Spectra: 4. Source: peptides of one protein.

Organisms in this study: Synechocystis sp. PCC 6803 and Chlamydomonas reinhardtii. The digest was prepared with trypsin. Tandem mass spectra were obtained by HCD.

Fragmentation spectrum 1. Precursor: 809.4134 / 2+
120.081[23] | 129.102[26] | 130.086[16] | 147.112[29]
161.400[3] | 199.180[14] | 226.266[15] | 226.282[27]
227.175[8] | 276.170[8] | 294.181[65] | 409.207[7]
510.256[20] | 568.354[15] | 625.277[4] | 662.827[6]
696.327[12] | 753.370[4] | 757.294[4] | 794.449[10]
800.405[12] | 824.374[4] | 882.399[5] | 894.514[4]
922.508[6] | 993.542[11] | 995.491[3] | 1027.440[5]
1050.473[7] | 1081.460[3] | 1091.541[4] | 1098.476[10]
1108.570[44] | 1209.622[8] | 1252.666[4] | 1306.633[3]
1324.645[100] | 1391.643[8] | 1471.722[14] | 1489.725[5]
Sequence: LLANRPEQADTDFK
Confidence in the match: almost certain
Peak annotations:
mz,ion
1324.645,b12
294.181,y2
1108.570,b10
147.112,y1
129.102,y1-H2O
120.081,immonium F
510.256,y4
130.086,y1-NH3
568.354,b5
199.180,a2
1471.722,b13
800.405,precursor-H2O^2
993.542,b9
794.449,b7
227.175,b2
1391.643,y12
276.170,y2-H2O
1209.622,b11
409.207,y3
1050.473,y9
922.508,b8
662.827,b12^2
625.277,y5
1091.541,b10-NH3
824.374,y7
894.514,a8
1306.633,b12-H2O

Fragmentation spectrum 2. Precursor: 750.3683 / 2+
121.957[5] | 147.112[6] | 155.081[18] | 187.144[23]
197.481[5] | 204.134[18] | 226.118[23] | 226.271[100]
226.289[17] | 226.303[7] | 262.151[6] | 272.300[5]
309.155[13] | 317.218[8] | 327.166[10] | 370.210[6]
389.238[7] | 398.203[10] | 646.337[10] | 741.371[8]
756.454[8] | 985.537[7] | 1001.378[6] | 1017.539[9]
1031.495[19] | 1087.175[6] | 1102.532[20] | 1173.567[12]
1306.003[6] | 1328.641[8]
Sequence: PGATAAGQAEAEELGK
Confidence in the match: almost certain
Peak annotations:
mz,ion
226.118,b3
1102.532,y11
1031.495,y10
155.081,b2
204.134,y2
309.155,b4-H2O
1173.567,y12
327.166,b4
646.337,y6
398.203,b5
317.218,y3
1328.641,y14-NH3
741.371,precursor-H2O^2
370.210,a5
147.112,y1

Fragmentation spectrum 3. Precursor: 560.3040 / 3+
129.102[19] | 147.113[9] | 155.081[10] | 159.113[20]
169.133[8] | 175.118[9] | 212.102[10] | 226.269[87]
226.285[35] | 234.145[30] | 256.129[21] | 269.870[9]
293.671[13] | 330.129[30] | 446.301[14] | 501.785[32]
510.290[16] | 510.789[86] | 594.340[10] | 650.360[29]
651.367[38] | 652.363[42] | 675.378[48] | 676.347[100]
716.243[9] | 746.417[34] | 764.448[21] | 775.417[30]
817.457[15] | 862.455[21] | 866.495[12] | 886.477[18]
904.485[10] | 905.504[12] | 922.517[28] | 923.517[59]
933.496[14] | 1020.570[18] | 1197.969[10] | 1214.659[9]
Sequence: KLNFTAAASVN[Deamidated]DVISK
Confidence in the match: highly likely
Peak annotations:
mz,ion
676.347,y6
675.378,b6
746.417,b7
234.145,y2
330.129,int VN[Deamidated]D
775.417,y7
862.455,y8
129.102,y1-H2O
886.477,b9-H2O
817.457,b8
446.301,y4
933.496,y9
293.671,b5-H2O^2
904.485,b9
147.113,y1

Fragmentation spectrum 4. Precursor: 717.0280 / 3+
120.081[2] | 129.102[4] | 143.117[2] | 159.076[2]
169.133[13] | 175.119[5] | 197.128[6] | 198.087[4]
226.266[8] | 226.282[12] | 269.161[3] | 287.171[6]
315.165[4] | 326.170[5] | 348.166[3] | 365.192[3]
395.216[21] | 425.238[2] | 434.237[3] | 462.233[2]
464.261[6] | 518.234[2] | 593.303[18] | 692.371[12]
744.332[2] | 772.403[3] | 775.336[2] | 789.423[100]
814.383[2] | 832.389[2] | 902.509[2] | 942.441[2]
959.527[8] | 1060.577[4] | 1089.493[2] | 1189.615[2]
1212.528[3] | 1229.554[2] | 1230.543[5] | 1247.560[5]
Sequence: GTGVFGNQAQETGIPVEVW[Trp->Kynurenin]R
Confidence in the match: highly likely
Peak annotations:
mz,ion
789.423,y6
395.216,y6^2
593.303,y4
169.133,int PV-CO
692.371,y5
959.527,y8
197.128,int PV
464.261,y3
287.171,a4
1247.560,b13
175.119,y1
1230.543,b13-NH3
326.170,int PVE
315.165,b4
198.087,b3-H2O
1060.577,y9
434.237,a5
772.403,y6-NH3
365.192,y2
348.166,y2-NH3
1089.493,b11
942.441,b10-H2O
902.509,y7
1229.554,b13-H2O
832.389,b9
462.233,b5
425.238,int PVEV
120.081,immonium F
744.332,b8-NH3
159.076,b2
1189.615,y10
814.383,b9-H2O

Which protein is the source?
methionine--tRNA ligase (CHLRE_02g087950v5, A0A2K3E124, Chlamydomonas reinhardtii).

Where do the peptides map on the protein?
KLNFTAAASVNDVISK (26-41), GTGVFGNQAQETGIPVEVWR (535-554), LLANRPEQADTDFK (557-570), PGATAAGQAEAEELGK (606-621).

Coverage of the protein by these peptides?
66 of 976 amino acid residues (7%).